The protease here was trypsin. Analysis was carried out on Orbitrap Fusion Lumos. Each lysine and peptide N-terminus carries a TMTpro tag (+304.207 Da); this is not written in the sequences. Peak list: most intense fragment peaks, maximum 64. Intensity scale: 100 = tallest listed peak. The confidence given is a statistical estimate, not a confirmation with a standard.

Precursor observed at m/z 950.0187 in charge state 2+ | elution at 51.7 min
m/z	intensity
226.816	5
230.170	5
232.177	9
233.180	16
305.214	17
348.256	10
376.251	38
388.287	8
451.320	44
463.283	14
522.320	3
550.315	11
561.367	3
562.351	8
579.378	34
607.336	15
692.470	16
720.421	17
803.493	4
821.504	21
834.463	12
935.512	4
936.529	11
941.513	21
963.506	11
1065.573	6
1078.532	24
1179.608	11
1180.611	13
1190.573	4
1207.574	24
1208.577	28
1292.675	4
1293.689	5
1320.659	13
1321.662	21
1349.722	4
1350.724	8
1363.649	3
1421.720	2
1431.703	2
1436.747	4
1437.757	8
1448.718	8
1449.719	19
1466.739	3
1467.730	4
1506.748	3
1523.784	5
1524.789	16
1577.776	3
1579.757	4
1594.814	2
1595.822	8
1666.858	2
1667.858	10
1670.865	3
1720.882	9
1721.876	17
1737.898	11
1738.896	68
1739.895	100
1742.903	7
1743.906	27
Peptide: ASSGLNEDEIQK
Confidence: secure
PTMs: only the fixed ones | Elemental formula: C68[13C]14H137N17[15N]4O29 | Calculated mass: 1898.0242 Da | Matched intensity: 53% | Backbone bonds with an ion: 11 of 11 | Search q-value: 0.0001 | Measured neutral mass: 1898.023 Da | Order taken from the database: none
Peak labels: [(305.214, "whole tag"), (348.256, "a1+"), (376.251, "b1+"), (451.320, "y1+"), (463.283, "b2+"), (522.320, "a3+"), (550.315, "b3+"), (561.367, "y2-H2O+"), (562.351, "y2-NH3+"), (579.378, "y2+"), (607.336, "b4+"), (720.421, "b5+"), (803.493, "y4-H2O+"), (821.504, "y4+"), (834.463, "b6+"), (935.512, "a7+"), (936.529, "y5+"), (941.513, "precursor-NH3++"), (963.506, "b7+"), (1065.573, "y6+"), (1078.532, "b8+"), (1179.608, "y7+"), (1180.611, "y7+ iso1"), (1207.574, "b9+"), (1208.577, "b9+ iso1"), (1320.659, "b10+"), (1321.662, "b10+ iso1"), (1349.722, "y9+"), (1431.703, "b11-NH3+"), (1436.747, "y10+"), (1448.718, "b11+"), (1506.748, "y11-NH3+"), (1523.784, "y11+")]